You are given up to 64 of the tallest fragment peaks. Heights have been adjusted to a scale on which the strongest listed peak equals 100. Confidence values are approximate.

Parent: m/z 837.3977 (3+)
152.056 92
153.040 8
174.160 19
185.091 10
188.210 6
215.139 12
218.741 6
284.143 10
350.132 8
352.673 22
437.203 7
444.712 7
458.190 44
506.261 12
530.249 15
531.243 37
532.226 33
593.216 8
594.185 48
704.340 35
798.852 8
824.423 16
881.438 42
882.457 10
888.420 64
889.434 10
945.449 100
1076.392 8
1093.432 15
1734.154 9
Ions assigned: b(3)+ = 350.132; y(6)++ = 352.673; y(8)++ = 444.712; y(6)+ = 704.340; y(8)-CH4SO+ = 824.423; y(9)-CH4SO+ = 881.438; y(8)+ = 888.420; y(9)+ = 945.449; b(11)-NH3+ = 1076.392; b(11)+ = 1093.432
Putative peptide: SDFAAAC[Carbamidomethyl]QNAGIVFIGPSPDVM[Oxidation]AR
Match confidence: uncertain, 60%
Neutral mass: 2509.171 Da

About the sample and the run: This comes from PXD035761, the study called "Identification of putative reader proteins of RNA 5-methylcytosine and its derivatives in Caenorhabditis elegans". Biological source: Caenorhabditis elegans. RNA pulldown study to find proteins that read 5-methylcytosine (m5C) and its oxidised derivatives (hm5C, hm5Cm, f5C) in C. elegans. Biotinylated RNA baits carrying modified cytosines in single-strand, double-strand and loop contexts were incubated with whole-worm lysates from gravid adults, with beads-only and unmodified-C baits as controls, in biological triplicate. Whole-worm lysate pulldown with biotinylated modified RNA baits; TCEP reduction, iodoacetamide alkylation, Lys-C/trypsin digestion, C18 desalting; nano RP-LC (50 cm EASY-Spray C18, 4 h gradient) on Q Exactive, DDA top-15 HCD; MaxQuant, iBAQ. Sample details: material: whole worm lysate, RNA bait pulldown; time: gravid adult; medium: NGM plates with E. coli HB101. Cleaved with trypsin. Acquired on Q Exactive. Peaks come from MaxQuant's processed lists, in which most multiply charged fragments are given as 1+.